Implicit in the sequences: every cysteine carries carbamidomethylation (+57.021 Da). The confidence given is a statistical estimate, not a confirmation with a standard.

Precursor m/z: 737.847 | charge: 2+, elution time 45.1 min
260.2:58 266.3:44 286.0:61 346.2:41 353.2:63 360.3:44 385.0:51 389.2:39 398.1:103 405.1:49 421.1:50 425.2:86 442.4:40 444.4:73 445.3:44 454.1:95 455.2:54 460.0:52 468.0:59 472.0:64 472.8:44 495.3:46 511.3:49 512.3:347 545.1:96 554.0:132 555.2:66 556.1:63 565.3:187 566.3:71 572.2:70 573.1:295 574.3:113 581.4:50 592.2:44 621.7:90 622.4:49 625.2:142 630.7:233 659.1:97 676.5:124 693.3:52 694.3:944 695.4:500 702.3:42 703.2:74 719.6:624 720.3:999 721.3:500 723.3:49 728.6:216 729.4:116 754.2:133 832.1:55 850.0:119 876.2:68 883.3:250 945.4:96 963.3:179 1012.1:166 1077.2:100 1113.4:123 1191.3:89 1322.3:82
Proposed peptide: VDFTEEEINNMK[Label:13C(6)]
Match probability: 0.99
Runners-up: none close
Modified residues: a heavy SILAC label on K12; Elemental formula: C56[13C]6H97N15O24S; Share of listed intensity explained: 24%; Bonds covered: 9 of 11; Neutral mass: 1473.679 Da; Order taken from the database: V1-D2, T4-E5
Peaks accounted for: {"y3": 398.1, "y4": 512.3, "y5": 625.2, "y6": 754.2, "y7": 883.3, "y9": 1113.4, "y10^2": 630.7, "b5": 592.2, "b8": 963.3, "b9": 1077.2, "b10": 1191.3, "b11": 1322.3, "y10-H2O^2": 621.7, "b6-H2O": 703.2, "prec-H2O^2": 728.6}

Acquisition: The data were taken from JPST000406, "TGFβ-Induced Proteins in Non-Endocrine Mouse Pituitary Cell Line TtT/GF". Species: Mus musculus. The sample: strain: TtT/GF; material: cultured cells; silac mix: vehicle (light) and TGFβ (heavy); fraction: fraction 1. The peptides result from digestion with trypsin. Acquisition was done on LTQ Orbitrap. Fragment tolerance: 0.5 m/z.